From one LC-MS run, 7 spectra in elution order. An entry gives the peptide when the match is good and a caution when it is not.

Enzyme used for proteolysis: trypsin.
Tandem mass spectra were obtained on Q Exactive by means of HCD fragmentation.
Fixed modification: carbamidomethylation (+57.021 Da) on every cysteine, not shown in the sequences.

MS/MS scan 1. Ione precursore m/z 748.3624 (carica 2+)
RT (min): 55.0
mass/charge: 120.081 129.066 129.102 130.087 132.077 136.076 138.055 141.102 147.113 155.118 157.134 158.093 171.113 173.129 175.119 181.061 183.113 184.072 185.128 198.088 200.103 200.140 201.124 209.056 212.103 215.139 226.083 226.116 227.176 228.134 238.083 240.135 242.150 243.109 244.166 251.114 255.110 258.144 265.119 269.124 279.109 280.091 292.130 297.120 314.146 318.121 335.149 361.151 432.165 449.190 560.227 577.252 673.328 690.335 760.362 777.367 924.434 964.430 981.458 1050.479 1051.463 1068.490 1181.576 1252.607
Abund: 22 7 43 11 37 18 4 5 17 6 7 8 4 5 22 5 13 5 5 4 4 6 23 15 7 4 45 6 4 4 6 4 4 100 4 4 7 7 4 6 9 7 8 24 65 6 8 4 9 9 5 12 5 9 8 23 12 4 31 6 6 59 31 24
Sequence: NQALSGFSLQNCR with an M+1 precursor
Match confidence: near certain, 99%
Peak assignments: {"243.109": "b(2)", "314.146": "b(3)", "1068.490": "y(9)", "226.083": "b(2)-NH3", "981.458": "y(8)", "1181.576": "y(10)", "297.120": "b(3)-NH3", "1252.607": "y(11)", "777.367": "y(6)", "201.124": "internal-LS", "175.119": "y(1)", "120.081": "imm. F", "183.113": "internal-LS-H2O", "577.252": "y(4)", "924.434": "y(7)", "690.335": "y(5)", "432.165": "y(3)-NH3", "449.190": "y(3)", "335.149": "y(2)", "292.130": "internal-SGF", "158.093": "y(1)-NH3", "157.134": "internal-AL-CO", "258.144": "internal-LSG", "1050.479": "y(9)-H2O", "1051.463": "y(9)-NH3", "318.121": "y(2)-NH3", "560.227": "y(4)-NH3", "185.128": "internal-AL", "173.129": "internal-LS-CO", "242.150": "internal-LQ", "200.103": "internal-QA", "240.135": "internal-LSG-H2O", "964.430": "y(8)-NH3"}

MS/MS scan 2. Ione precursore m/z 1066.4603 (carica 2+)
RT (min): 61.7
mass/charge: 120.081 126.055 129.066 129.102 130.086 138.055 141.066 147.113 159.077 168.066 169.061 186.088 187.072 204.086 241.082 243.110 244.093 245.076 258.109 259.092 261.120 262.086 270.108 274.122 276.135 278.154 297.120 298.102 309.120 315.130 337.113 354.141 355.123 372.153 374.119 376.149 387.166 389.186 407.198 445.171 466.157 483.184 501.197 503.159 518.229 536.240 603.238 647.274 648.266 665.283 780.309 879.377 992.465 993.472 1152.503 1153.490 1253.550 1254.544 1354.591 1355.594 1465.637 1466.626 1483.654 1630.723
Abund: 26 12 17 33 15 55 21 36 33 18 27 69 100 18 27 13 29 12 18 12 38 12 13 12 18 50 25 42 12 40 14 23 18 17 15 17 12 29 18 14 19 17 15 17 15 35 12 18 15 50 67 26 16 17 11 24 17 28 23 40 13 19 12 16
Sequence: GEGQEFQTTCLVDEEEMK with an M+2 precursor
Match confidence: likely, 70%
Other contenders: GEGQEFQ[Deamidated]TTCLVDEEEMK with an M+1 precursor (long shot, 25%)
A deamidated peptide is hard to tell from a heavier isotope of the unmodified one.
Peak assignments (best match): {"187.072": "b(2)", "186.088": "internal-GQ", "780.309": "y(6)", "665.283": "y(5)", "278.154": "y(2)", "1355.594": "y(11) M+1", "315.130": "internal-EGQ", "147.113": "y(1)", "536.240": "y(4)", "159.077": "a(2)", "129.102": "y(1)-H2O", "389.186": "y(3)-H2O", "244.093": "b(3)", "1254.544": "y(10) M+1", "169.061": "b(2)-H2O", "241.082": "internal-EE-H2O", "120.081": "imm. F", "879.377": "y(7)", "297.120": "internal-EGQ-H2O", "354.141": "b(4)-H2O", "1354.591": "y(11)", "258.109": "internal-QE", "276.135": "internal-FQ", "647.274": "y(5)-H2O", "355.123": "b(4)-NH3", "407.198": "y(3)", "993.472": "y(8) M+1", "1253.550": "y(10)", "483.184": "b(5)-H2O", "372.153": "b(4)", "992.465": "y(8)", "130.086": "y(1)-NH3", "374.119": "internal-DEE", "648.266": "b(6)", "501.197": "b(5)", "518.229": "y(4)-H2O", "1465.637": "b(13)", "274.122": "internal-CL", "245.076": "internal-DE", "259.092": "internal-EE", "262.086": "internal-TC", "1152.503": "y(9)"}

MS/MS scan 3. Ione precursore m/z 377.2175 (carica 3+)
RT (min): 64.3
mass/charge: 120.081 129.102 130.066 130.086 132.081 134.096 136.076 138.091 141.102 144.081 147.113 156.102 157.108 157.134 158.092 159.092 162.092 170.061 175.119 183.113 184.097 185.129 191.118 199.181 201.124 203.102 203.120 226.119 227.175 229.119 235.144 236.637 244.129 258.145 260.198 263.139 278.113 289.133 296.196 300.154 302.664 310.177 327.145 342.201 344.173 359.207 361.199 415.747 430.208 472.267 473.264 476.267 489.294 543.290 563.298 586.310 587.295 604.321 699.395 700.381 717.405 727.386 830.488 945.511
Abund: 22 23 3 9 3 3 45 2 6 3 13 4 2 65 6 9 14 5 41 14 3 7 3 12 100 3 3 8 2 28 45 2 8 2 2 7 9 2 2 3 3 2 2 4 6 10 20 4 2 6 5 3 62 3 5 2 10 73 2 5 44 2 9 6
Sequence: ALDLIN[Deamidated]KWR
Match confidence: near certain, 99%
Peak assignments: {"201.124": "internal-LD-CO", "604.321": "y(4)", "157.134": "a(2)", "489.294": "y(3)", "717.405": "y(5)", "175.119": "y(1)", "229.119": "internal-LD", "361.199": "y(2)", "199.181": "internal-LI-CO", "587.295": "y(4)-NH3", "359.207": "y(5)++", "159.092": "imm. W", "830.488": "y(6)", "244.129": "internal-N[Deamidated]K", "185.129": "b(2)", "472.267": "y(3)-NH3", "945.511": "y(7)", "344.173": "y(2)-NH3", "158.092": "y(1)-NH3", "700.381": "y(5)-NH3", "473.264": "y(7)++", "415.747": "y(6)++", "342.201": "internal-LDL", "302.664": "y(4)++", "543.290": "internal-IN[Deamidated]KW", "300.154": "b(3)", "157.108": "y(1)-H2O", "430.208": "internal-N[Deamidated]KW", "236.637": "y(3)-NH3++", "586.310": "y(4)-H2O", "227.175": "internal-LI"}

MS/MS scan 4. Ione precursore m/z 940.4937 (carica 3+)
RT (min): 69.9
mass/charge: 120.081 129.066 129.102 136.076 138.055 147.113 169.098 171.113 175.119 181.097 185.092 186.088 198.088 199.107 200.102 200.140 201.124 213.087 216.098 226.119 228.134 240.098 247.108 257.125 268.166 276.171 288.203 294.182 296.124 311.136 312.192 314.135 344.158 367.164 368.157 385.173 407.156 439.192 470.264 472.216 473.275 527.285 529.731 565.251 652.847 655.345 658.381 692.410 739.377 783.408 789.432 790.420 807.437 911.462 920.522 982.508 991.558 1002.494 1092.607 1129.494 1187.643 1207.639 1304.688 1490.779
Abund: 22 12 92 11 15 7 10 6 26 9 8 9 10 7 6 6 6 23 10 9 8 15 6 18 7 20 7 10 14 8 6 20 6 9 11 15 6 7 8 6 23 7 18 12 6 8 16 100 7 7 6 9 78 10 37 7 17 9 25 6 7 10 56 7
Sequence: FKPTLSQQQQAAGQPDTALN[Deamidated]GSFIIR with an M+2 precursor
Match confidence: toss-up, 40%
Other contenders: none of these (toss-up, 60%)
Peak assignments: {"692.410": "y(6)", "807.437": "y(7)", "1304.688": "y(12)", "920.522": "y(8)", "175.119": "y(1)", "1092.607": "y(10)", "213.087": "internal-PD", "120.081": "imm. F", "276.171": "b(2)", "314.135": "internal-PDT", "257.125": "internal-QQ", "991.558": "y(9)", "385.173": "internal-PDTA", "296.124": "internal-PDT-H2O", "129.066": "internal-AG", "198.088": "internal-SQ-H2O", "216.098": "internal-SQ", "294.182": "b(5)++", "1207.639": "y(11)", "181.097": "internal-PT-H2O", "226.119": "internal-QP", "186.088": "internal-GQ", "185.092": "internal-PD-CO", "655.345": "internal-PTLSQQ", "527.285": "internal-PTLSQ", "199.107": "internal-PT", "288.203": "y(2)", "407.156": "internal-N[Deamidated]GSF", "201.124": "internal-LS", "312.192": "internal-PTL", "344.158": "internal-SQQ", "789.432": "y(7)-H2O", "171.113": "internal-PT-CO", "200.102": "internal-QA", "472.216": "internal-SQQQ", "652.847": "y(12)++"}

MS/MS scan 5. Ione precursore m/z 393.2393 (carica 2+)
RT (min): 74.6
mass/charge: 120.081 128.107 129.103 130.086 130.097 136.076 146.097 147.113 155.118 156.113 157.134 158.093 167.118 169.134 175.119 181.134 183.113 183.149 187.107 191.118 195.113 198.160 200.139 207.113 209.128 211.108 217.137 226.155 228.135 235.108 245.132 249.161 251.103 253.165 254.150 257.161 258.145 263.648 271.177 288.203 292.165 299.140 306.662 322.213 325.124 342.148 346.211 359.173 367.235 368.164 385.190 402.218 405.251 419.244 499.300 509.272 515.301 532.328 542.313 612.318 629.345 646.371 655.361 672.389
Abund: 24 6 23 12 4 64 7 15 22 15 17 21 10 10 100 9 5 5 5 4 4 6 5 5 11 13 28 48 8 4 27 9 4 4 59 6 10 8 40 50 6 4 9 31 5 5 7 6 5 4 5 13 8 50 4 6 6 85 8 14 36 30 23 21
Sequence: [Delta:H(2)C(2)]-LGGIMLR
Match confidence: very likely, 90%
Peak assignments: {"175.119": "y(1)", "532.328": "y(4)", "254.150": "b(3)", "288.203": "y(2)", "419.244": "y(3)", "226.155": "a(3)", "271.177": "y(2)-NH3", "629.345": "y(6)-NH3", "646.371": "y(6)", "217.137": "internal-IM-CO", "245.132": "internal-IM", "158.093": "y(1)-NH3", "402.218": "y(3)-NH3", "169.134": "a(2)", "228.135": "internal-GGI", "359.173": "internal-GGIM", "515.301": "y(4)-NH3", "367.235": "b(4)"}

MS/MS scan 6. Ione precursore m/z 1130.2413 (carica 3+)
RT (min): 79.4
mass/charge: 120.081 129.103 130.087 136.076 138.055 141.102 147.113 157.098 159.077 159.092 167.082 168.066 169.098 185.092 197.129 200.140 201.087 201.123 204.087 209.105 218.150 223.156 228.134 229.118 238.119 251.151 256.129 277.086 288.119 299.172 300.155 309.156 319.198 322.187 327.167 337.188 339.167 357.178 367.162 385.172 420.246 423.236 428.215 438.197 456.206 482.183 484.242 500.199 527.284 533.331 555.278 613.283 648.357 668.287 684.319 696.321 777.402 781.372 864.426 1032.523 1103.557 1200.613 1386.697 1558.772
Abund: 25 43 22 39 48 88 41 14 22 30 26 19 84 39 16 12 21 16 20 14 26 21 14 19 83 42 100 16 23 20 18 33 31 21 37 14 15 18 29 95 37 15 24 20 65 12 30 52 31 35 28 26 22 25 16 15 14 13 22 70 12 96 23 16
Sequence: APSAEVEM[Oxidation]TSYVLLAHLTAWPAPASEDLTTAK with an M+2 precursor
Match confidence: very likely, 95%
Peak assignments: {"256.129": "b(3)", "1200.613": "y(12)", "385.172": "internal-PSAE", "141.102": "a(2)", "169.098": "b(2)", "238.119": "b(3)-H2O", "1032.523": "y(10)", "456.206": "b(5)", "500.199": "internal-PASED", "129.103": "y(1)-H2O", "251.151": "internal-HL", "147.113": "y(1)", "136.076": "imm. Y", "185.092": "internal-PS", "327.167": "b(4)", "420.246": "y(4)", "533.331": "y(5)", "309.156": "b(4)-H2O", "319.198": "y(3)", "527.284": "a(6)", "484.242": "internal-PSAEV", "159.092": "imm. W", "555.278": "b(6)", "218.150": "y(2)", "167.082": "internal-PS-H2O", "613.283": "internal-PSAEVE", "428.215": "a(5)", "1386.697": "y(13)", "288.119": "internal-SAE", "159.077": "internal-SA", "648.357": "y(6)", "864.426": "y(8)", "130.087": "y(1)-NH3", "322.187": "internal-LAH", "223.156": "internal-HL-CO", "201.087": "internal-AE", "299.172": "a(4)", "438.197": "b(5)-H2O", "229.118": "internal-EV", "300.155": "internal-AEV", "277.086": "internal-EM[Oxidation]", "684.319": "b(7)", "201.123": "y(2)-NH3", "1558.772": "y(15)", "423.236": "internal-AHLT", "157.098": "internal-PS-CO", "337.188": "internal-PAPA", "209.105": "internal-AH", "228.134": "a(3)", "777.402": "y(7)", "1103.557": "y(11)", "200.140": "y(2)-H2O"}

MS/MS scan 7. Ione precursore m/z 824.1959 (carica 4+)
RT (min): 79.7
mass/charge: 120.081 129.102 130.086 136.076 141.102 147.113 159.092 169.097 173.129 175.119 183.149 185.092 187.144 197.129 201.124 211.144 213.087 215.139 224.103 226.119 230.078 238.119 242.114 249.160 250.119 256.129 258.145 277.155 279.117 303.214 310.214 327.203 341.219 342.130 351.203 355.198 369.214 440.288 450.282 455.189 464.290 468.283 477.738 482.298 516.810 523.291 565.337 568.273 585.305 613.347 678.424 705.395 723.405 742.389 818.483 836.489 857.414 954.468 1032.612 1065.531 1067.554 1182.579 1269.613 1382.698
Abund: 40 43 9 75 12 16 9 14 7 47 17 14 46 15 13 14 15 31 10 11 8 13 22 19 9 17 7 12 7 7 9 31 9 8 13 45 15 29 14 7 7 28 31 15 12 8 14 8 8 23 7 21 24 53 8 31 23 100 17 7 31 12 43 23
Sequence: LPSGLPASLLTLYLDNNKISDIPDEYFKR with an M+1 precursor
Match confidence: near certain, 99%
Peak assignments: {"954.468": "y(7)", "136.076": "imm. Y", "742.389": "y(5)", "175.119": "y(1)", "187.144": "internal-LT-CO", "355.198": "b(4)", "1269.613": "y(10)", "120.081": "imm. F", "327.203": "a(4)", "1067.554": "y(8)", "477.738": "y(7)++", "836.489": "b(9)", "215.139": "internal-LT", "440.288": "a(5)", "468.283": "b(5)", "723.405": "b(8)", "613.347": "y(4)", "1382.698": "y(11)", "857.414": "y(6)", "242.114": "internal-PSG", "705.395": "b(8)-H2O", "249.160": "internal-LY-CO", "1032.612": "b(11)-H2O", "256.129": "internal-PAS", "183.149": "a(2)", "482.298": "internal-PASLL", "213.087": "internal-PD", "369.214": "internal-LPAS", "197.129": "internal-LT-H2O", "169.097": "internal-PA", "565.337": "b(6)", "450.282": "y(3)", "185.092": "internal-PS", "211.144": "b(2)", "238.119": "internal-PAS-H2O", "201.124": "internal-SL", "1182.579": "y(9)", "141.102": "internal-PA-CO", "277.155": "internal-LY", "224.103": "internal-PSG-H2O", "523.291": "internal-PSGLPA", "230.078": "internal-DN", "342.130": "internal-PDE", "568.273": "internal-EYFK", "818.483": "b(9)-H2O", "173.129": "internal-SL-CO", "303.214": "y(2)", "258.145": "internal-SGL", "1065.531": "y(17)++"}